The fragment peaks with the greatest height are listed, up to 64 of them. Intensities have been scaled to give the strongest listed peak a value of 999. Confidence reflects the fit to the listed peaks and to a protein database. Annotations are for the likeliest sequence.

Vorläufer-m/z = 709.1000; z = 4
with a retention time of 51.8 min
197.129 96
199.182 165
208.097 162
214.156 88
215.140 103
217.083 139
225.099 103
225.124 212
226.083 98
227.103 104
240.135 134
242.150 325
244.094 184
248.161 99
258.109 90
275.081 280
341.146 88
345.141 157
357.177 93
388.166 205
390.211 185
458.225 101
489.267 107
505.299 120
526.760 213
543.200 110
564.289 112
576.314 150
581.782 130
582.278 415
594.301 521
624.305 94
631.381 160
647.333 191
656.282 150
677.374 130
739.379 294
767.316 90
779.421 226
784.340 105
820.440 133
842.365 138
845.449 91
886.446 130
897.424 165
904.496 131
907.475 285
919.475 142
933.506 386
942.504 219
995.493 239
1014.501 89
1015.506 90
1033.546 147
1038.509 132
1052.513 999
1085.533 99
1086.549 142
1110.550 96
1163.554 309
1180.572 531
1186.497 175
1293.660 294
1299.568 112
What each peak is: 390.211 y3, 594.301 y5, 779.421 y6, 995.493 y8, 1052.513 y9, 526.760 y9 2+, 1180.572 y10, 1293.660 y11, 647.333 y11 2+, 242.150 b2, 624.305 b6, 784.340 b7, 897.424 b8, 1299.568 b11, 1163.554 y10-NH3, 581.782 y10-H2O 2+, 582.278 y10-NH3 2+, 225.124 b2-NH3, 767.316 b7-NH3, 214.156 a2, 217.083 internal-TD, 244.094 internal-DQ, 345.141 internal-TDQ, 357.177 internal-DQL, 458.225 internal-TDQL
Rank 1: LQSGTHC[+57.0215]LWTDQLLQGSEK[+57.0215]GFQSR - more likely than not
Precursor neutral mass: 2832.371 Da

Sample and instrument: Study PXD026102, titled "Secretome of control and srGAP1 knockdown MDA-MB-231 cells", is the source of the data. The sample was prepared from Homo sapiens. The protease here was trypsin. The mass spectrometer used for acquisition was Q Exactive HF.